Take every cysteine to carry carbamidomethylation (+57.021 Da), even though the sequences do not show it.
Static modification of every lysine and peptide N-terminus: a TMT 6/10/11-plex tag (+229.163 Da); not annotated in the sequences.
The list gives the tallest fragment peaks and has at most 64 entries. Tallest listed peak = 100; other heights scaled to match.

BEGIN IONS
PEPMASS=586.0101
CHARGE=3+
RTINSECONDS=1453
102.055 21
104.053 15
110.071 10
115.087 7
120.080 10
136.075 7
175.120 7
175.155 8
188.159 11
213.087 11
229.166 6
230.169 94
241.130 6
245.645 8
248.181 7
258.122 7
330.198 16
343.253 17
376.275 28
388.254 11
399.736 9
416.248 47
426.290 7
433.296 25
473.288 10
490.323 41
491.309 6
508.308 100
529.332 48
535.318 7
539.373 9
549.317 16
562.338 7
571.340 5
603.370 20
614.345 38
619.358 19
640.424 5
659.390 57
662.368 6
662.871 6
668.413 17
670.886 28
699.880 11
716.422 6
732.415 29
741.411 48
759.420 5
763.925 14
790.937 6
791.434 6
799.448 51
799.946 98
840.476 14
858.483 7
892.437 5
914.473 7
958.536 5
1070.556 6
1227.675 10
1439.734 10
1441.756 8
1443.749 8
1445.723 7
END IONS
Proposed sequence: WLPDVTRPEGK - 99%
PTMs: only the fixed ones
Theoretical neutral mass: 1755.0085 Da
Share of listed intensity explained: 53%
Cleavages seen: 8 of 10
Precursor neutral mass: 1755.008 Da
Peptide ends: one end was not made by the enzyme
Interpreted peaks:
imm(E)	102.055
int(PD)	213.087
intact tag	230.169
y4^2	330.198
y1	376.275
a1	388.254
y5-NH3^2	399.736
b1	416.248
y2	433.296
y7^2	508.308
b2	529.332
b7^2	549.317
y3	562.338
y9^2	614.345
y4	659.390
b9^2	662.368
b9^2 iso1	662.871
y10^2	670.886
b4	741.411
b5	840.476
y9	1227.675

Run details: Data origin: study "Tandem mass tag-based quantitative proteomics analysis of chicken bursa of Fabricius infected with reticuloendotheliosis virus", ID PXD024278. The biological material was derived from Gallus gallus. The sample: strain: specific-pathogen-free chicken; material: bursa of Fabricius; fraction: 8. Protein cleavage by trypsin. Precursors were fragmented using HCD; instrument: Q Exactive Plus.